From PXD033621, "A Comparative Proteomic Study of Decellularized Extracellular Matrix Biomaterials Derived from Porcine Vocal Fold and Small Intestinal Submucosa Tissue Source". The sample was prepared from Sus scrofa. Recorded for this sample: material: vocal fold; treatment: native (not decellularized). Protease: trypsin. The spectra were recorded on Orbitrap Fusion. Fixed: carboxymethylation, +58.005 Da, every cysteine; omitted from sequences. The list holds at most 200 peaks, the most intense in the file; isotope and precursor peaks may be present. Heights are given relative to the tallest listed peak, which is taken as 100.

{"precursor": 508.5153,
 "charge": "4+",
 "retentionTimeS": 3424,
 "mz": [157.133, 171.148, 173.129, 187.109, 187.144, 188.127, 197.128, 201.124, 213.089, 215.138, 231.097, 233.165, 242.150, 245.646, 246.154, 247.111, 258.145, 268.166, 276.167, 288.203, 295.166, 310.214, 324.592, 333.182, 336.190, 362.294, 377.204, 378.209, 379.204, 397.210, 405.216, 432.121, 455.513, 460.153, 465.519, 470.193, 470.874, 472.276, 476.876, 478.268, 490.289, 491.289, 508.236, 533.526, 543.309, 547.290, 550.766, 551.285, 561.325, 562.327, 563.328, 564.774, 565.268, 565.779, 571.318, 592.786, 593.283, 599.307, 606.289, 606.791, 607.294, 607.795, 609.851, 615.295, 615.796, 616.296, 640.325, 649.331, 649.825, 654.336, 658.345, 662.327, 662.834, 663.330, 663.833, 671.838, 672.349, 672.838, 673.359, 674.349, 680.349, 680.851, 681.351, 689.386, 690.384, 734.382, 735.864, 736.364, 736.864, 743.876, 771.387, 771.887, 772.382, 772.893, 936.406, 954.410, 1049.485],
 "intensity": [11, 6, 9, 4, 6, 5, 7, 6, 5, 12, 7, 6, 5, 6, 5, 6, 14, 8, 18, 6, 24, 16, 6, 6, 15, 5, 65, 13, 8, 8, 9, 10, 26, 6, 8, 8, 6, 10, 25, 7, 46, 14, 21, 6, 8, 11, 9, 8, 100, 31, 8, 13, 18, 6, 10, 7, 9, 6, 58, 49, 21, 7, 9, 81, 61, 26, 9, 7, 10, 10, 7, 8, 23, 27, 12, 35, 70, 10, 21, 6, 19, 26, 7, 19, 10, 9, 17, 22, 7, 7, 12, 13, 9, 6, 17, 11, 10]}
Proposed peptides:
#1 FKEAADSEHLTLQALTEK - 99%
Elemental formula: C89H143N23O31
Precursor error: +0.0 ppm
Bond coverage: 8 of 17
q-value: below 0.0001
Explained peaks: 187.144 is int(LT-28), 197.128 is int(LT-18), 213.089 is int(TE-18), 215.138 is int(LT), 231.097 is int(TE), 242.150 is int(LQ), 245.646 is y4(2+), 258.145 is y2-18, 336.190 is y6-18(2+), 377.204 is y3, 378.209 is y3 13C, 405.216 is b3, 472.276 is y4-18, 490.289 is y4, 491.289 is y4 13C, 547.290 is b5, 561.325 is y5, 562.327 is y5 13C, 563.328 is y5 13C2, 564.774 is b10(2+), 606.289 is b11-18(2+), 606.791 is b11-18(2+) 13C, 607.294 is b11-18(2+) 13C2, 607.795 is b11-18(2+) 13C3, 615.295 is b11(2+), 615.796 is b11(2+) 13C, 616.296 is b11(2+) 13C2, 662.834 is b12-18(2+), 663.330 is b12-17(2+), 663.833 is b12-17(2+) 13C, 671.838 is b12(2+), 689.386 is y6, 690.384 is y6 13C, 735.864 is b13(2+), 736.364 is b13(2+) 13C, 736.864 is b13(2+) 13C2, 771.387 is b14(2+), 771.887 is b14(2+) 13C, 772.382 is b14(2+) 13C2